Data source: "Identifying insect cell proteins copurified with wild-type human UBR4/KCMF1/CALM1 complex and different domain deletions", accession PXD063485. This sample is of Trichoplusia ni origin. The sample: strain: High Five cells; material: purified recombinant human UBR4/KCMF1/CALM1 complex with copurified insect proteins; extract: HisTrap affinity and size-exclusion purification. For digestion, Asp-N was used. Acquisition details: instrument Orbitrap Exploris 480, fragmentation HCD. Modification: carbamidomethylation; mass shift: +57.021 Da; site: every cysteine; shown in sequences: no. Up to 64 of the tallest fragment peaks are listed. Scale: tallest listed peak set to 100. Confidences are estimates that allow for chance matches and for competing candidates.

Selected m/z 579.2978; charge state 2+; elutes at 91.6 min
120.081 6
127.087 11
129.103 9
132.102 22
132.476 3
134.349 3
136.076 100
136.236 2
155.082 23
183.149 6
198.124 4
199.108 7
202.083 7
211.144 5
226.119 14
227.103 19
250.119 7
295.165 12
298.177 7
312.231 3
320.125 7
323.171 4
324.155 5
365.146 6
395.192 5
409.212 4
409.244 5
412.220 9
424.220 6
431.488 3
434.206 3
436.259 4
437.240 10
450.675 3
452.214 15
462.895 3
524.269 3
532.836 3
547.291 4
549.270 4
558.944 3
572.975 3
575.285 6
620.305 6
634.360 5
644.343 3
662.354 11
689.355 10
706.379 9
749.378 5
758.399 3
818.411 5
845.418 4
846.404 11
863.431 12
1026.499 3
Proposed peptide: GPAPEPLSNYL - almost certain, 99%
Mods: none
Bond coverage: 9 of 10
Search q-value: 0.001
From protein: Lysosomal aspartic protease (LOC113500335, A0A7E5W890)
Organism: Trichoplusia ni
Measured neutral mass: 1156.581 Da
Termini: one end was not made by the enzyme
Ion assignments: 127.087 (a2), 132.102 (y1), 136.076 (imm(Y)), 155.082 (b2), 183.149 (int(PL-CO)), 198.124 (a3), 199.108 (int(PE-CO)), 202.083 (int(SN)), 211.144 (int(PL)), 226.119 (b3), 227.103 (int(PE)), 295.165 (y2), 298.177 (int(PLS)), 323.171 (b4), 324.155 (int(PEP)), 365.146 (int(SNY)), 395.192 (int(PAPE)), 409.212 (y3), 412.220 (int(PLSN)), 424.220 (a5), 434.206 (b5-H2O), 437.240 (int(PEPL)), 452.214 (b5), 524.269 (int(PEPLS)), 549.270 (b6), 575.285 (int(PLSNY)), 634.360 (a7), 644.343 (b7-H2O), 662.354 (b7), 689.355 (y6-NH3), 706.379 (y6), 749.378 (b8), 845.418 (b9-H2O), 846.404 (b9-NH3), 863.431 (b9), 1026.499 (b10)